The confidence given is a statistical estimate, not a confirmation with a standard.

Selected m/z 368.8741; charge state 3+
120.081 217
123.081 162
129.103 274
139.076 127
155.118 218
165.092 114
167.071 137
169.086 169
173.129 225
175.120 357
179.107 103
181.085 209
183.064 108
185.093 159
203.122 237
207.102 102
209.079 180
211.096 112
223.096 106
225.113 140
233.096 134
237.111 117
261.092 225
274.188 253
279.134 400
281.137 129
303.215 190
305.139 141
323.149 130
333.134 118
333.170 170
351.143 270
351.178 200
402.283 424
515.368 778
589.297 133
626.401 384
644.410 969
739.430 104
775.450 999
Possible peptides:
1. TIDMELVKR (prob. 0.65)
2. ETVMEIVKR (prob. 0.25)
The fragments do not clearly separate these candidates.
Observed mass: 1103.600 Da
Peak annotations for the first candidate:
y1	175.120
ME-CO internal	233.096
ME internal	261.092
y2	303.215
y3	402.283
y4	515.368
y5-H2O	626.401
y5	644.410
y6	775.450

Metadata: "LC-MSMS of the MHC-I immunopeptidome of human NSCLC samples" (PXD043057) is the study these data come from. The specimen is from Homo sapiens. Recorded for this sample: material: lung tumor tissue; clinical group: non-small cell lung carcinoma; extract: MHC class I immunoprecipitation (W6/32), eluted peptides. Sample preparation did not include digestion with a protease. The instrument used was orbitrap.